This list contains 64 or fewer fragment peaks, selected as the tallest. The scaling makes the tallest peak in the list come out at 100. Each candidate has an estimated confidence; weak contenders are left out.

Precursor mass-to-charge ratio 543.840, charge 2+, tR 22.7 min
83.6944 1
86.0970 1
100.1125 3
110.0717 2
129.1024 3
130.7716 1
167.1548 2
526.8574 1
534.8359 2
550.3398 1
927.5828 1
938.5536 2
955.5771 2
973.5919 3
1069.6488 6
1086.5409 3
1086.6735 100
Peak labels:
mz,ion
86.0970,immonium L/I
534.8359,precursor-H2O 2+
927.5828,a8
938.5536,b8-NH3
955.5771,b8
1086.6735,precursor
Likeliest peptide: KRDRTKAVL [0.60]
Precursor neutral mass: 1085.665 Da

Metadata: In terms of species, the sample is from Homo sapiens. Sample details: material: lung tumor tissue; clinical group: non-small cell lung carcinoma; extract: MHC class I immunoprecipitation (W6/32), eluted peptides. The spectra come from peptides that were not subjected to protease digestion. Instrument used: orbitrap.